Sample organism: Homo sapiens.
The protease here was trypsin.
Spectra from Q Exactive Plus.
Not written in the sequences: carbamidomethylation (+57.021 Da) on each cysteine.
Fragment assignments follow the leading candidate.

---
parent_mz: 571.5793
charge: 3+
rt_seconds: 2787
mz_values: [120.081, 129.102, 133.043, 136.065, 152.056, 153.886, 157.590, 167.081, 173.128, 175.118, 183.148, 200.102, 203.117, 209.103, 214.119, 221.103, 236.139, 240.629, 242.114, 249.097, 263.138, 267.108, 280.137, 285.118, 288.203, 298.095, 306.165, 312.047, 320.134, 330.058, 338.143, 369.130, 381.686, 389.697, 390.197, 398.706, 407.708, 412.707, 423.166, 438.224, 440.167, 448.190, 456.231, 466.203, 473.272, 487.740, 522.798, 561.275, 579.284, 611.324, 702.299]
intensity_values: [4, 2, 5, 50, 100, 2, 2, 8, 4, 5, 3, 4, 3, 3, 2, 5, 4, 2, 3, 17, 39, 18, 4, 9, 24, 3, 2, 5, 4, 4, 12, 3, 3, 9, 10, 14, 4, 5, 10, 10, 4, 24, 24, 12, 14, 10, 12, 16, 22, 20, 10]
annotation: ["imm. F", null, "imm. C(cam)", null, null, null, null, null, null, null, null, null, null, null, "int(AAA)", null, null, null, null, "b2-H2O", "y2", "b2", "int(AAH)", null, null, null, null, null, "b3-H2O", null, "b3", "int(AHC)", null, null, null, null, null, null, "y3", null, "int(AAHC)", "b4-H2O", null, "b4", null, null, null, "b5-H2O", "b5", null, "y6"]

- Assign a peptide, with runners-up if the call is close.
  EHAQLPS(+79.97)PAAAHCPF
Reliability: confident
Other candidates: none in contention

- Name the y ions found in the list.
  y2, y3 and y6.

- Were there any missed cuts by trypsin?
  The peptide contains none.